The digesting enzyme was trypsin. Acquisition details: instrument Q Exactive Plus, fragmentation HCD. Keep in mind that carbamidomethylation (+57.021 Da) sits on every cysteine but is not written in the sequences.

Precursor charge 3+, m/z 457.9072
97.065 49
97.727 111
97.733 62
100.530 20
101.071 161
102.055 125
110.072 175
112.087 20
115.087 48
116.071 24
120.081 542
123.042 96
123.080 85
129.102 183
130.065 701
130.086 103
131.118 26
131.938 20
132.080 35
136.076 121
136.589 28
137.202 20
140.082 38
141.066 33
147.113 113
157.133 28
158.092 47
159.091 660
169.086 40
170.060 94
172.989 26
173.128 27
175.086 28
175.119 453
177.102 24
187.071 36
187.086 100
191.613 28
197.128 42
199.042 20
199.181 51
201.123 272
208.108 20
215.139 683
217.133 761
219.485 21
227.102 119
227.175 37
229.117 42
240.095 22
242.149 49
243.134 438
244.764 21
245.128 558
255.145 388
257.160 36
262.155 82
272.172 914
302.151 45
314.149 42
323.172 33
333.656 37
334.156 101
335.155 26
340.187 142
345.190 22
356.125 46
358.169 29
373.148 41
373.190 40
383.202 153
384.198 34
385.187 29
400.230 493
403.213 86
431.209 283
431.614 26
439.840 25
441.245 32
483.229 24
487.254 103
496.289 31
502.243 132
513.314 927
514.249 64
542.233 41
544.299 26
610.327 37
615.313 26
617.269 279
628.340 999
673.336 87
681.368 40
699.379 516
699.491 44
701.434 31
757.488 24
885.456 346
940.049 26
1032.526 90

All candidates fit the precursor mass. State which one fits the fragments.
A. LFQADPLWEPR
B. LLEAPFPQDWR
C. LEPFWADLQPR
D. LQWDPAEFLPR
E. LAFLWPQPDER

C. Per candidate, the matched b and y ions number 3 for A, 2 for B, 14 for C, 4 for D and 1 for E.

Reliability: 0.99
Ion assignments: 101.071 (Q immonium); 102.055 (E immonium); 112.087 (R-NH3 immonium); 120.081 (F immonium); 136.589 (y2(2+)); 158.092 (y1-NH3); 159.091 (W immonium); 175.119 (y1); 187.071 (internal-AD); 201.123 (internal-DL-CO); 215.139 (a2); 217.133 (internal-PF-CO); 227.102 (internal-EP); 229.117 (internal-DL); 242.149 (internal-LQ); 243.134 (b2); 245.128 (internal-PF); 255.145 (y2-NH3); 257.160 (y4(2+)); 272.172 (y2); 334.156 (internal-FW); 340.187 (b3); 373.148 (internal-WAD); 383.202 (y3-NH3); 400.230 (y3); 431.209 (internal-PFW); 487.254 (b4); 496.289 (y4-NH3); 502.243 (internal-PFWA); 513.314 (y4); 610.327 (y5-H2O); 617.269 (internal-PFWAD); 628.340 (y5); 673.336 (b5); 681.368 (y6-H2O); 699.379 (y6); 885.456 (y7); 1032.526 (y8)